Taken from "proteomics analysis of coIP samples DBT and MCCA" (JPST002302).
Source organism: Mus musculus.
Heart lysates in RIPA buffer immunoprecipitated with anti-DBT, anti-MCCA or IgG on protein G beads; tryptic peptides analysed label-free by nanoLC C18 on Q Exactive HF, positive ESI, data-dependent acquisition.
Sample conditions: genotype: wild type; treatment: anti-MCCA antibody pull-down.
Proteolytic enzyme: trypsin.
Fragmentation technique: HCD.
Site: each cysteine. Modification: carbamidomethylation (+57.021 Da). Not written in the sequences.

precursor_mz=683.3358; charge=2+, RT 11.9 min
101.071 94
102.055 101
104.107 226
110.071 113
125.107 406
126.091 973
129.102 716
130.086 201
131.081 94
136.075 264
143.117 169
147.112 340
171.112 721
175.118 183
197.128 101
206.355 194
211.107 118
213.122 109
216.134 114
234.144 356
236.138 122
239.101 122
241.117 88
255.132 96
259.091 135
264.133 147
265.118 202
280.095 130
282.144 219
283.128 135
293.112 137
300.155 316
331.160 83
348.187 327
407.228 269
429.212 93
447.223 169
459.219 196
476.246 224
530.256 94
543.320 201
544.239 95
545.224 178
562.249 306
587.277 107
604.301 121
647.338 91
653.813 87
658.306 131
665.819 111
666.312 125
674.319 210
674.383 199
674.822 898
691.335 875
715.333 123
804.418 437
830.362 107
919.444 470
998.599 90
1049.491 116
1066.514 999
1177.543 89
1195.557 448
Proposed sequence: [Acetyl]-KEFDISQQNSK
Match probability: 90%
PTMs: acetylation on the N-terminus; Calculated mass: 1364.6572 Da; Error: -0.1 ppm; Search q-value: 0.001; Source protein: Myosin-6 (Myh6, Q02566); Protein positions: 1085-1095; Measured neutral mass: 1364.657 Da
Fragment matches: [(1066.51, "y9"), (674.82, "p-NH3 2+"), (691.34, "y6"), (171.11, "b1"), (129.10, "y1-H2O"), (919.44, "y8"), (1195.56, "y10"), (804.42, "y7"), (234.14, "y2"), (147.11, "y1"), (348.19, "y3"), (300.16, "b2"), (562.25, "b4"), (476.25, "y4"), (282.14, "b2-H2O"), (130.09, "y1-NH3"), (459.22, "y4-NH3"), (545.22, "b4-NH3"), (143.12, "a1"), (447.22, "b3"), (283.13, "b2-NH3"), (658.31, "b5-NH3"), (604.30, "y5"), (1049.49, "y9-NH3"), (216.13, "y2-H2O"), (587.28, "y5-NH3"), (102.06, "immonium E"), (544.24, "b4-H2O"), (101.07, "immonium Q"), (429.21, "b3-H2O"), (1177.54, "y10-H2O"), (331.16, "y3-NH3")]